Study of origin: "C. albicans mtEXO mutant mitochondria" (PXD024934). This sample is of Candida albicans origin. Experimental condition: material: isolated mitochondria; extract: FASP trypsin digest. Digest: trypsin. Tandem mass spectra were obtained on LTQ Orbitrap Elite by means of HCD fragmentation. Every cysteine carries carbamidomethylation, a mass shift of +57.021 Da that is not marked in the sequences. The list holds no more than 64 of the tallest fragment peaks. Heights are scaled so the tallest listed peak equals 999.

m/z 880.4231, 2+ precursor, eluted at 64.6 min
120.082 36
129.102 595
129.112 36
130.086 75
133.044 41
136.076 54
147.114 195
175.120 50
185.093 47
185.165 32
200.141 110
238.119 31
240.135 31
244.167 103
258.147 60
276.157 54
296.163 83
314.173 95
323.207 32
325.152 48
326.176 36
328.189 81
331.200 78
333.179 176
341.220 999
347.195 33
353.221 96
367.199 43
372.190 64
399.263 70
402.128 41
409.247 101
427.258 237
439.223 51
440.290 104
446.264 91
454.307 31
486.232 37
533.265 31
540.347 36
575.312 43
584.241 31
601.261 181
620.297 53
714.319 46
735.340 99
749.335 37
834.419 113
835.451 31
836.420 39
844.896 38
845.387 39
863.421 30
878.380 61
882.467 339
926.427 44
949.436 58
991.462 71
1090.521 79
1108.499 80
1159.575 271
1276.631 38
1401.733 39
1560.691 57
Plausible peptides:
* AKGDNDPLDVCEIGEK - 90%
Elemental formula: C72H118N20O29S | Precursor mass error: +12.6 ppm | Matched intensity: 40% | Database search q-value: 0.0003 | Species: Candida albicans
Annotation:
120.082 36 unknown
129.102 595 y1-H2O
129.112 36 unknown
130.086 75 y1-NH3
133.044 41 immonium C(cam)
136.076 54 unknown
147.114 195 y1
175.120 50 unknown
185.093 47 unknown
185.165 32 unknown
200.141 110 b2
238.119 31 unknown
240.135 31 b3-NH3
244.167 103 unknown
258.147 60 y2-H2O
276.157 54 y2
296.163 83 unknown
314.173 95 unknown
323.207 32 unknown
325.152 48 unknown
326.176 36 unknown
328.189 81 int LDV
331.200 78 unknown
333.179 176 y3
341.220 999 unknown
347.195 33 unknown
353.221 96 unknown
367.199 43 unknown
372.190 64 b4
399.263 70 unknown
402.128 41 int GDND
409.247 101 unknown
427.258 237 unknown
439.223 51 unknown
440.290 104 unknown
446.264 91 y4
454.307 31 unknown
486.232 37 b5
533.265 31 unknown
540.347 36 unknown
575.312 43 y5
584.241 31 unknown
601.261 181 b6
620.297 53 unknown
714.319 46 int PLDVCE
735.340 99 y6
749.335 37 unknown
834.419 113 unknown
835.451 31 unknown
836.420 39 unknown
844.896 38 y15++
845.387 39 unknown
863.421 30 unknown
878.380 61 unknown
882.467 339 unknown
926.427 44 b9
949.436 58 y8
991.462 71 unknown
1090.521 79 unknown
1108.499 80 unknown
1159.575 271 y10
1276.631 38 unknown
1401.733 39 unknown
1560.691 57 y14